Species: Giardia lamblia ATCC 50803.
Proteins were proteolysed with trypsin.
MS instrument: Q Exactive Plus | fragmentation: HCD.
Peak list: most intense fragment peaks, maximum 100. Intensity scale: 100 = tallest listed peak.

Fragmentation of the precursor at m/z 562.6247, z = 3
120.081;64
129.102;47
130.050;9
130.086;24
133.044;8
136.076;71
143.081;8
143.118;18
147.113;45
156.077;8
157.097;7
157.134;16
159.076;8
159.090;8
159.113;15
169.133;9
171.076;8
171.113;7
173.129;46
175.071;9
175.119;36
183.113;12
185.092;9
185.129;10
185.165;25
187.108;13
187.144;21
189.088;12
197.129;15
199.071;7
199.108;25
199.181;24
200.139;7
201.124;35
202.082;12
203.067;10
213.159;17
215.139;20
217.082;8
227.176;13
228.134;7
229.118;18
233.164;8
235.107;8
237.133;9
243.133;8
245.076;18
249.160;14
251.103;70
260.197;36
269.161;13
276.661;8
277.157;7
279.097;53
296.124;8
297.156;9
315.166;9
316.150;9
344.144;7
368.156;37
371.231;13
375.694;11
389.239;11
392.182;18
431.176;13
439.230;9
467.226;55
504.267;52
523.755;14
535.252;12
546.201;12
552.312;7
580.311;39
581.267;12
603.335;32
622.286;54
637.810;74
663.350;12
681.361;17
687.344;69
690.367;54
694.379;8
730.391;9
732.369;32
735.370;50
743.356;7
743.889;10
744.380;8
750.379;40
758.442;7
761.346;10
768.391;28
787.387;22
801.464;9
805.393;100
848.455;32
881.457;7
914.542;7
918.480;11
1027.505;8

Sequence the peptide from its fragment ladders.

A precursor at m/z 562.6247 with charge 3+ means a neutral mass of 1684.852 Da.

y ladder, starting at 19.018 for water plus a proton, read from the C-terminus:
y1 147.113: +128.095 = K
y2 260.197: +113.084 = L/I
y3 389.239: +129.042 = E
y4 504.267: +115.028 = D
y5 603.335: +99.068 = V
y6 690.367: +87.032 = S
y7 805.393: +115.026 = D
y8 918.480: +113.087 = L/I
Beyond the last y ion, up to the whole peptide (MH+): 767.38 = a stretch of undetermined residues

b fragments, read from the N-terminus, starting with one proton (1.007):
b? 368.156: +367.149 = a stretch of undetermined residues
b? 467.226: +99.070 = V
b? 580.311: +113.085 = L/I
b? 681.361: +101.050 = T
b? 768.391: +87.030 = S

Together the steps give <gap 367.149>VLTSLDSVDELK, with each open stretch written as its mass. Any L could be I.

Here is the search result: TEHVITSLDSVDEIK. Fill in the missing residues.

The gap of 367.149 is TEH, calculated 367.149.
The whole peptide comes to 1684.852 Da, against 1684.852 measured.

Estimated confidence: confident
Annotated peaks:
mz,ion
805.39,y7+
467.23,b4+
690.37,y6+
504.27,y4+
129.10,y1-H2O+
147.11,y1+
750.38,b7-H2O+
580.31,b5+
368.16,b3+
260.20,y2+
603.34,y5+
768.39,b7+
130.09,y1-NH3+
787.39,y7-H2O+
681.36,b6+
371.23,y3-H2O+
431.18,internal SVDE
663.35,b6-H2O+
375.69,b7-H2O++
918.48,y8+
389.24,y3+
439.23,a4+
316.15,internal SLD
344.14,internal VDE
552.31,a5+